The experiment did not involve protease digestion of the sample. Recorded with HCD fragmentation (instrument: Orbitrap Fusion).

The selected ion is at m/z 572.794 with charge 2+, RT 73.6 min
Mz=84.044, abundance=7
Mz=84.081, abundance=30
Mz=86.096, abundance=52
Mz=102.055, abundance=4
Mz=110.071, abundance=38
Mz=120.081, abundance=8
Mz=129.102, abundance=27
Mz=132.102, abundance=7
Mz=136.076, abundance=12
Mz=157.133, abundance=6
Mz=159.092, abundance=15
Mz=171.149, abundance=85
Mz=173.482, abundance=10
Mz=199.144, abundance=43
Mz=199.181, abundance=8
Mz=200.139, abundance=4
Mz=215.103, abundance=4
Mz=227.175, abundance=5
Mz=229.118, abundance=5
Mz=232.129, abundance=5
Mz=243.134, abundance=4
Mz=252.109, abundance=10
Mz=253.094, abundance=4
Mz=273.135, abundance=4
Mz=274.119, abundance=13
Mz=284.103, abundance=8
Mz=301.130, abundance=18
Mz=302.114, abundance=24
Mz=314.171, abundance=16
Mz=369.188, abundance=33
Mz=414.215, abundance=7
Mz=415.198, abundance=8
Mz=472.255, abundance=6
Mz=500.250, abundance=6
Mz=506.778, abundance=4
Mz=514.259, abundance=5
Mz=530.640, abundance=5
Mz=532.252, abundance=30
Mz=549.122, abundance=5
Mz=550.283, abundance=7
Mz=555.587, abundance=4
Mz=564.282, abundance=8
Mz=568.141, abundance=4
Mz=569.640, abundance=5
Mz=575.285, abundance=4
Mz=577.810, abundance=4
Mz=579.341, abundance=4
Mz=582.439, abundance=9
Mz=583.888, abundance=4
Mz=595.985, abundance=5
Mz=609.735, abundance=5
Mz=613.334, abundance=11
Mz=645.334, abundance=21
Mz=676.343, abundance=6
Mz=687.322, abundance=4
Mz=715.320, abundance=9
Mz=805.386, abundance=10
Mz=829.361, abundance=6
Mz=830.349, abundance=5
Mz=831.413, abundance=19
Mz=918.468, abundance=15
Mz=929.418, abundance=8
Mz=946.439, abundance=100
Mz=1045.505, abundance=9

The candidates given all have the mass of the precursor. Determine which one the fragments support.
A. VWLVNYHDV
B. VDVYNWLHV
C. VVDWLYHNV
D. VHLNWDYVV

It's C: VVDWLYHNV. Matched b and y ions: 2 for A, 5 for B, 12 for C and 2 for D.

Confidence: high
Peak annotations: 946.439 y7; 171.149 a2; 86.096 imm(L/I); 199.144 b2; 110.071 imm(H); 369.188 y3; 532.252 y4; 302.114 internal DW; 645.334 y5; 831.413 y6; 301.130 internal YH; 314.171 b3; 159.092 imm(W); 274.119 internal DW-CO; 136.076 imm(Y); 613.334 b5; 252.109 internal HN; 1045.505 y8; 415.198 internal DWL; 564.282 parent-NH3(2+); 929.418 y7-NH3; 414.215 internal LYH; 500.250 b4; 472.255 a4; 514.259 b8(2+); 232.129 y2; 273.135 internal YH-CO; 215.103 y2-NH3